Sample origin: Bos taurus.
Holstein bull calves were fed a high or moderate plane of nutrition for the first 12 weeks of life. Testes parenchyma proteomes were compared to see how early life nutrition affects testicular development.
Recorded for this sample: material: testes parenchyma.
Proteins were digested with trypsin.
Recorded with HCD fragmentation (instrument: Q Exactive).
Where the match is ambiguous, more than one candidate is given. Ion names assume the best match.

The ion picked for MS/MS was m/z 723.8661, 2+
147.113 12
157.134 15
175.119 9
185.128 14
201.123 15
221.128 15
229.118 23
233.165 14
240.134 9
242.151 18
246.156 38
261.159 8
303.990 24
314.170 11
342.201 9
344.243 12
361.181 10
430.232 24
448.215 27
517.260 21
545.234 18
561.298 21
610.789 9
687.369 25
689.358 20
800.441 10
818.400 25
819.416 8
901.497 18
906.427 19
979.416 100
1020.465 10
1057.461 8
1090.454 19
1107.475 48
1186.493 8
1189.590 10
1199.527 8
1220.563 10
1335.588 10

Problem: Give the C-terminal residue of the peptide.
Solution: That is lysine (K).

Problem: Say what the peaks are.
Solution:
- y1, 147.113
- b3-H2O, 240.134
- y4, 430.232
- y5, 517.260
- y7, 687.369
- y8, 800.441
- y9, 901.497
- y11, 1189.590

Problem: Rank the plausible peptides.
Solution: ASVC[+57.0215]QTLGISPGEK (prob. 0.99)

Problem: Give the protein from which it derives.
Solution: Structural maintenance of chromosomes flexible hinge domain-containing protein 1 (SMCHD1, A0AAA9RTW0), residues 55 to 68.